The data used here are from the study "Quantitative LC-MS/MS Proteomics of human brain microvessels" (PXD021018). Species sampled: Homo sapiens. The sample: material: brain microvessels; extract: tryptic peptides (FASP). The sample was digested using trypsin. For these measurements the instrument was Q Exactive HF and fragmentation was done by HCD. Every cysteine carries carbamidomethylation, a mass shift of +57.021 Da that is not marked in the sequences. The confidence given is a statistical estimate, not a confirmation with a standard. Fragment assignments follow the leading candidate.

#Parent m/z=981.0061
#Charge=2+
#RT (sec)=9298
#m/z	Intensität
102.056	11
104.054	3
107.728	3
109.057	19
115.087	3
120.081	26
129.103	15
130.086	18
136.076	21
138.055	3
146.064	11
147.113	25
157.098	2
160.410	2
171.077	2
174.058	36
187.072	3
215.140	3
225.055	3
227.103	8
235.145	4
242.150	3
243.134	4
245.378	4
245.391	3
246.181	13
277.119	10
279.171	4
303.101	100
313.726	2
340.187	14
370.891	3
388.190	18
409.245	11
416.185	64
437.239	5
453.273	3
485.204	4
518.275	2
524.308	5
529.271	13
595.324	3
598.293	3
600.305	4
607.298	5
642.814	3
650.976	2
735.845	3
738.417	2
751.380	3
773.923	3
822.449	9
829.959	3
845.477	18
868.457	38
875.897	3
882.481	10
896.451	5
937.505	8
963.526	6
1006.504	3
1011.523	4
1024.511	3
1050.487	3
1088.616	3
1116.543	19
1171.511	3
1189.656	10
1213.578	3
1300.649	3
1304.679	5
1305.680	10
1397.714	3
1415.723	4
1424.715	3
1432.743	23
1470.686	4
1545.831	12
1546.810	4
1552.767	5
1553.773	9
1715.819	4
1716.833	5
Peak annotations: imm E at 102.056; imm M at 104.054; y1-H2O at 129.103; y1-NH3 at 130.086; imm Y at 136.076; a1 at 146.064; y1 at 147.113; b1 at 174.058; EL-CO internal at 215.140; IQ internal at 242.150; EL internal at 243.134; y2 at 246.181; b2 at 303.101; PLE internal at 340.187; a3 at 388.190; y3 at 409.245; b3 at 416.185; PPLE internal at 437.239; b4 at 529.271; b10-H2O++ at 598.293; PPLEY internal at 600.305; b10++ at 607.298; y14++ at 829.959; y7 at 845.477; y9 at 1088.616; b9 at 1116.543; y10 at 1189.656; b10 at 1213.578; y11 at 1304.679; y12-NH3 at 1415.723; y12 at 1432.743; y13 at 1545.831; b13 at 1552.767; b13 iso1 at 1553.773; b14 at 1715.819; b14 iso1 at 1716.833
Proposed peptide: [Acetyl]-MELIQDTSRPPLEYVK
Estimated probability: 0.99
Modifications: acetylation on the N-terminus | Calculated mass: 1959.9976 Da | Explained intensity: 67% | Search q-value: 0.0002